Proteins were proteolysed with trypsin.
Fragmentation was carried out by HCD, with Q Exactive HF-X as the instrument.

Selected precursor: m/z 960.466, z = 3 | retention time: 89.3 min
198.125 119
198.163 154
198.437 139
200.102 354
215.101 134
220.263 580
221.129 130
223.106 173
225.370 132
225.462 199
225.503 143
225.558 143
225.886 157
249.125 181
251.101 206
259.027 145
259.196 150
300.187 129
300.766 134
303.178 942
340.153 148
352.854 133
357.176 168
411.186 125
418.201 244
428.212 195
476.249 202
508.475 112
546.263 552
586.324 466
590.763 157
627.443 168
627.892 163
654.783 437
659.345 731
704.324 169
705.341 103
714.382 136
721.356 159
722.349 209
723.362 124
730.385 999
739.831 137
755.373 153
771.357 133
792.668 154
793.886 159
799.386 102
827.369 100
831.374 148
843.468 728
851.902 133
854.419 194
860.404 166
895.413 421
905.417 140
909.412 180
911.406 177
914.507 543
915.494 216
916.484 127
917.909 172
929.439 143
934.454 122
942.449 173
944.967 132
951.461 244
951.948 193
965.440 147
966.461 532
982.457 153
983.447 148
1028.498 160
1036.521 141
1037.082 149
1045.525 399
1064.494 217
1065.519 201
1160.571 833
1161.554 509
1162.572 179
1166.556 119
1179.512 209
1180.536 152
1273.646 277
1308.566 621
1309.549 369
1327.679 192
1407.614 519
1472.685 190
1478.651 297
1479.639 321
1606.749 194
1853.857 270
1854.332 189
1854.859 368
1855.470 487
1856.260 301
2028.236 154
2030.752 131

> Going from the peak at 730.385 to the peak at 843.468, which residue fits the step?
The separation is 113.083, consistent with leucine or isoleucine (L/I) at residue mass 113.084.

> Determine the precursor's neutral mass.
It comes to 2878.376 Da, via (m/z − 1.00728) × 3.

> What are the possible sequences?
SYENLSRDVDEVAQLDMALALQDQR
Chance of being right: 0.99
Next best: nothing close

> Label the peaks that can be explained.
int(AQ) at 200.10; int(DV) at 215.10; a2+ at 223.11; b2+ at 251.10; y2+ at 303.18; y6-NH3++ at 357.18; y3+ at 418.20; int(EVAQ) at 428.21; y4+ at 546.26; b11++ at 654.78; y5+ at 659.35; b12++ at 704.32; y6+ at 730.39; b13++ at 739.83; y7+ at 843.47; b15-NH3++ at 851.90; b15++ at 860.40; b16-NH3++ at 909.41; y8+ at 914.51; b16++ at 917.91; b8+ at 965.44; b17++ at 983.45; b9+ at 1064.49; y10+ at 1160.57; b10+ at 1179.51; y11+ at 1273.65; b11+ at 1308.57; b12+ at 1407.61; b13+ at 1478.65; b14+ at 1606.75

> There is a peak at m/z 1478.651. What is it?
What appears at m/z 1478.651 is b13+, namely the first 13 residues (SYENLSRDVDEVA), charge 1+.

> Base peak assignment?
The m/z 730.385 peak is y6+, meaning the last 6 residues (ALQDQR), charge 1+.

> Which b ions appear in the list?
b2, b8, b9, b10, b11, b12, b13, b14, b15, b16 and b17.

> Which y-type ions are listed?
y2, y3, y4, y5, y6, y7, y8, y10 and y11.